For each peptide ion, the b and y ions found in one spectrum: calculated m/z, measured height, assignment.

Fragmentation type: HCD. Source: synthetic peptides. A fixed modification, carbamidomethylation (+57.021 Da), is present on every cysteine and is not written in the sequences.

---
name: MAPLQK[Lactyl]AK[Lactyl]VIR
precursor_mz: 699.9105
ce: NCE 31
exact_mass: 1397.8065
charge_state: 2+
mzs: [175.119,203.085,288.203,300.138,387.271,429.774,493.803,550.345,587.388,598.872,634.390,658.425,741.396,858.541,986.599,1099.683,1111.618,1196.736,1267.773]
intensities: [337,172,115,221,91,28,84,81,94,999,75,423,31,352,360,93,2,224,14]
ion: ["y1","b2","y2","b3","y3","y6++","y7++","y8++","y4","y9++","y10++","y5","b6","y6","y7","y8","b9","y9","y10"]

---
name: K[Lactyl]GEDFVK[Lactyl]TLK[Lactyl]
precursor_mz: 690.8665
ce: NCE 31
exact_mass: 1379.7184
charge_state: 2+
mzs: [219.134,258.145,325.145,332.218,387.187,433.266,474.737,502.214,525.261,562.298,633.382,649.283,732.450,748.351,948.467,1049.515,1162.599]
intensities: [999,83,2,409,67,135,14,140,27,15,98,77,18,145,64,19,52]
ion: ["y1","b2","b5++","y2","b3","y3","b7++","b4","b8++","y8++","y4","b5","y5","b6","b7","b8","b9"]

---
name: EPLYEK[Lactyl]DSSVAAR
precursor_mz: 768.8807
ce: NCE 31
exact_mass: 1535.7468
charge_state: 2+
mzs: [175.119,227.103,246.156,317.193,340.187,416.262,453.238,503.250,517.759,590.326,599.291,632.293,655.833,704.359,705.353,832.409,905.469,947.436,1034.511,1197.575,1310.659,1362.642,1407.711]
intensities: [277,114,188,371,91,120,78,298,33,564,134,35,11,107,959,12,991,7,999,506,165,1,6]
ion: ["y1","b2","y2","y3","b3","y4","y8++","b4","y9++","y6","y10++","b5","y11++","y12++","y7","b6","y8","b7","y9","y10","y11","b12","y12"]

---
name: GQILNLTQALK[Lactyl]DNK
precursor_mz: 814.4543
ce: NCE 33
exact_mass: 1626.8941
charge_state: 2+
mzs: [147.113,186.087,261.156,299.171,376.183,412.255,576.299,639.382,689.383,760.420,888.479,939.526,989.526,1102.610,1216.653,1329.737]
intensities: [71,999,153,401,112,55,229,23,114,131,89,33,235,82,154,55]
ion: ["y1","b2","y2","b3","y3","b4","y4","b6","y5","y6","y7","b9","y8","y9","y10","y11"]

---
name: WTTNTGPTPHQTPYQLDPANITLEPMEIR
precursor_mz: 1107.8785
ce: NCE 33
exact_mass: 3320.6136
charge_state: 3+
mzs: [175.119,288.134,288.203,389.182,645.339,661.294,774.381,887.466,988.513,1101.597,1183.594,1215.640,1221.565,1322.612,1383.730,1498.757]
intensities: [999,36,78,40,350,368,180,100,182,66,62,75,57,60,261,40]
ion: ["y1","b2","y2","b3","y5","b6","y6","y7","y8","y9","y20++","y10","b11","b12","y12","y13"]

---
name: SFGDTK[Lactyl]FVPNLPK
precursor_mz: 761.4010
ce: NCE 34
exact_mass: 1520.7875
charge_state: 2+
mzs: [147.113,235.108,244.166,292.129,357.250,407.156,471.293,508.204,558.327,568.345,667.414,708.320,814.482,855.388,954.457,1014.598,1115.646,1230.673,1287.694]
intensities: [101,214,547,49,116,41,28,32,18,999,213,32,324,19,15,132,78,22,103]
ion: ["y1","b2","y2","b3","y3","b4","y4","b5","y9++","y5","y6","b6","y7","b7","b8","y8","y9","y10","y11"]